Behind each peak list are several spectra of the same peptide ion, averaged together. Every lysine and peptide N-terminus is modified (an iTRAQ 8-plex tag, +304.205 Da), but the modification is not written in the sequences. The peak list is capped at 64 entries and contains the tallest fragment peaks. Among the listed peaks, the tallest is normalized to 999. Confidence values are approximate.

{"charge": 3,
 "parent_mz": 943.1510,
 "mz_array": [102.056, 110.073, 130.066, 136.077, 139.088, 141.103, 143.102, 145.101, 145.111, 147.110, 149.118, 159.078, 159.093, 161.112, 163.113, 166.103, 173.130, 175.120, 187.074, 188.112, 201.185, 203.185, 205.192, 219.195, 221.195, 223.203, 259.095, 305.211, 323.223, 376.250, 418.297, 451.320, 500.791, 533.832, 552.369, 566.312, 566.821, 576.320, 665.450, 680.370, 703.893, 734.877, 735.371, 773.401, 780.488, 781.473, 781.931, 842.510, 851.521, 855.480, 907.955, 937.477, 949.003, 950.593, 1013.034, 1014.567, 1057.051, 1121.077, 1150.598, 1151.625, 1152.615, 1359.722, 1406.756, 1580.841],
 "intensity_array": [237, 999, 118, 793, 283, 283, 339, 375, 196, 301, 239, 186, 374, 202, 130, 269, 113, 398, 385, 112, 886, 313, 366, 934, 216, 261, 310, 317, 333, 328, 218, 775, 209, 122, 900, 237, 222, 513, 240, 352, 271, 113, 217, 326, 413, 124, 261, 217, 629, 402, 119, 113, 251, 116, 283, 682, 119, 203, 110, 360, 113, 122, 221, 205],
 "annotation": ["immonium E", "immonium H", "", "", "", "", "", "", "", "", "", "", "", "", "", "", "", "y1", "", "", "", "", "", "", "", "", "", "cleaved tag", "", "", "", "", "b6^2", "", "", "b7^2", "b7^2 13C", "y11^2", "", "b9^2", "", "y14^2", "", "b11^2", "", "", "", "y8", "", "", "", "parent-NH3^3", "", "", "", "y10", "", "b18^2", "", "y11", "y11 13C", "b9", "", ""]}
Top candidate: ERAPELMIDGEMHGDAALVEAIR
Certainty: 90%
Modified residues: only the fixed ones | Elemental formula: C113[13C]7H199N34[15N]O39S2

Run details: Species of origin: Escherichia coli. The method of fragmentation was HCD.